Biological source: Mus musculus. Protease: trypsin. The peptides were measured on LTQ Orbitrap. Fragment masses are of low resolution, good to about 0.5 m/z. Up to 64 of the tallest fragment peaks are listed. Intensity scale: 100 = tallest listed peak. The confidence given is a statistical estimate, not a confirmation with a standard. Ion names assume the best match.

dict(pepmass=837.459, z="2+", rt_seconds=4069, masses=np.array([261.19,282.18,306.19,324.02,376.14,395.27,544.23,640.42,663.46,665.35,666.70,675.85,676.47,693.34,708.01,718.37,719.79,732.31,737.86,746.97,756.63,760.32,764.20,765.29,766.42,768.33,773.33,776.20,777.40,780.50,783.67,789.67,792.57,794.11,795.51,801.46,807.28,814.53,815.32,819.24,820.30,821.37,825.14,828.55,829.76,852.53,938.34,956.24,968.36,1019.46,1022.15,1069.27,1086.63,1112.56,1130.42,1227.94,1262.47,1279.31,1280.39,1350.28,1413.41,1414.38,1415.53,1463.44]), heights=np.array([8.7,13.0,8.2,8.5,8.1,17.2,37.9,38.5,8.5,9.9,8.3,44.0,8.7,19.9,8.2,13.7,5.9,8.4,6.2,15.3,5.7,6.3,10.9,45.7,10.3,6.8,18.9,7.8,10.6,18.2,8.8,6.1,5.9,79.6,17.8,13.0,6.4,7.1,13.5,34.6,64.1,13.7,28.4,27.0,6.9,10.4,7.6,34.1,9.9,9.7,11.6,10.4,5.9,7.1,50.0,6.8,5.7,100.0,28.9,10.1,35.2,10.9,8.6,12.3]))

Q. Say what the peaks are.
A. 261.19 = y2; 376.14 = y3; 544.23 = y5; 768.33 = y7; 825.14 = y8; 956.24 = y9; 1069.27 = y10; 1279.31 = y12; 640.42 = y12^2+; 1350.28 = y13; 675.85 = y13^2+; 1463.44 = y14; 732.31 = y14^2+; 324.02 = b3; 395.27 = b4; 718.37 = b7; 1130.42 = b11; 1413.41 = b14; 764.20 = b15^2+; 807.28 = y8-18; 938.34 = y9-18; 1262.47 = y12-17; 306.19 = b3-18; 1112.56 = b11-18; 828.55 = p-18^2+; 1280.39 = y12 isotope; 1414.38 = b14 isotope

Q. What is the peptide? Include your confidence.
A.
  LPIAPLIMGSHPADNK | 0.99

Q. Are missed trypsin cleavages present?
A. No missed cleavages.